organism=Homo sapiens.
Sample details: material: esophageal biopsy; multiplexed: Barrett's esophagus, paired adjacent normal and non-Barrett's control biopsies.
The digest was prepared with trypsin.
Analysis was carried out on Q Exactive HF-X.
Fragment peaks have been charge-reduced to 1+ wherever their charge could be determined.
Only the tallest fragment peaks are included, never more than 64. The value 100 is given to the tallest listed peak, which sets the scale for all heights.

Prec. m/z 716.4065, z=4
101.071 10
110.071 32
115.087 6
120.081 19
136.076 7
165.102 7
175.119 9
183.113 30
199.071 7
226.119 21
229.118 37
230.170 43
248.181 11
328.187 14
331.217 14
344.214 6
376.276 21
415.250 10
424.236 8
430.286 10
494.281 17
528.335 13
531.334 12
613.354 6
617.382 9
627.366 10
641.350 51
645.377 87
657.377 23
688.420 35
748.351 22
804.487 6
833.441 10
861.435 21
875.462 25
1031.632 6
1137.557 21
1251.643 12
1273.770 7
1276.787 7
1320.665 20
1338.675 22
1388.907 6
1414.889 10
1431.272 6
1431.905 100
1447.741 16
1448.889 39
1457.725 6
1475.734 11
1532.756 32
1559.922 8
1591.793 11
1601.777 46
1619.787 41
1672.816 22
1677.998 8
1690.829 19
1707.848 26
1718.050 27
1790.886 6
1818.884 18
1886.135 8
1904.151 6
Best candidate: (+229.16)-MADSGGLPQVTQPGK(+229.16)LTEAFK(+229.16) (highly likely, 90%)
Elemental formula: C119[13C]12H215N28[15N]3O37S; Calculated monoisotopic mass: 2861.5930 Da; Matched intensity: 16%; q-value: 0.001; Source protein: Protein NDRG4 (NDRG4, Q9ULP0); Location: 260-280; Protein's organism: Homo sapiens; Residues whose order the peaks leave open: M1-G6, P8-V10, T11-Q12, P13-F20
Assigned peaks:
101.071 10 immonium Q
110.071 32 unassigned
115.087 6 unassigned
120.081 19 immonium F
136.076 7 unassigned
165.102 7 unassigned
175.119 9 unassigned
183.113 30 unassigned
199.071 7 unassigned
226.119 21 unassigned
229.118 37 unassigned
230.170 43 intact tag
248.181 11 unassigned
328.187 14 unassigned
331.217 14 unassigned
344.214 6 unassigned
376.276 21 y1
415.250 10 unassigned
424.236 8 unassigned
430.286 10 unassigned
494.281 17 unassigned
528.335 13 unassigned
531.334 12 unassigned
613.354 6 unassigned
617.382 9 unassigned
627.366 10 unassigned
641.350 51 unassigned
645.377 87 unassigned
657.377 23 unassigned
688.420 35 unassigned
748.351 22 b6
804.487 6 unassigned
833.441 10 a7
861.435 21 b7
875.462 25 unassigned
1031.632 6 unassigned
1137.557 21 unassigned
1251.643 12 unassigned
1273.770 7 unassigned
1276.787 7 unassigned
1320.665 20 unassigned
1338.675 22 unassigned
1388.907 6 unassigned
1414.889 10 unassigned
1431.272 6 unassigned
1431.905 100 unassigned
1447.741 16 unassigned
1448.889 39 y9
1457.725 6 unassigned
1475.734 11 unassigned
1532.756 32 unassigned
1559.922 8 y10-NH3
1591.793 11 unassigned
1601.777 46 unassigned
1619.787 41 unassigned
1672.816 22 unassigned
1677.998 8 y11
1690.829 19 unassigned
1707.848 26 unassigned
1718.050 27 unassigned
1790.886 6 unassigned
1818.884 18 unassigned
1886.135 8 unassigned
1904.151 6 unassigned